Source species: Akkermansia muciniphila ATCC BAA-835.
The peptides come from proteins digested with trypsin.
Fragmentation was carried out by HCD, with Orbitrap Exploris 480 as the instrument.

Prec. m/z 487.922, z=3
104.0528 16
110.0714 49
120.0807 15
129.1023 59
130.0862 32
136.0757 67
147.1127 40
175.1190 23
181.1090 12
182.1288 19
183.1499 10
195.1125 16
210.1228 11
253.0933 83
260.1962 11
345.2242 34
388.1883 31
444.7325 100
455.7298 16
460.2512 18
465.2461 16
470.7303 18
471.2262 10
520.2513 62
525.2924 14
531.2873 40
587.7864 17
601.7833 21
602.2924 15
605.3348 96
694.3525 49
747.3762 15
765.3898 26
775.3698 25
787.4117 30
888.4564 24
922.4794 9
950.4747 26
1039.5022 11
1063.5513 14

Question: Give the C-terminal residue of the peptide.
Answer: K = lysine.

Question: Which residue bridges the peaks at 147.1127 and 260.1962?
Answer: Between the peaks lies a gap of 113.0835, matching leucine or isoleucine (L/I), for which the residue mass is 113.0841.

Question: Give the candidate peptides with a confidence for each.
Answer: HDPRYLQEYIK
Reliability: high, 99%

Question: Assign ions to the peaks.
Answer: immonium H = 110.07; y1-H2O = 129.10; y1-NH3 = 130.09; immonium Y = 136.08; y1 = 147.11; b2 = 253.09; y2 = 260.20; b7(2+) = 455.73; b8(2+) = 520.25; b9(2+) = 601.78; y9(2+) = 605.33; internal PRYLQE = 787.41; b8 = 1039.50

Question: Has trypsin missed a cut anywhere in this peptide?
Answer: 1 altogether: after R4.

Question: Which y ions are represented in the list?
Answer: y1, y2 and y9.

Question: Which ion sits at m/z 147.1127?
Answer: The m/z 147.1127 peak is y1, meaning the last residue (K), charge 1+.

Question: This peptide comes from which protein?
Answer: AMP nucleosidase (Amuc_1504, B2UL52), residues 25 to 35.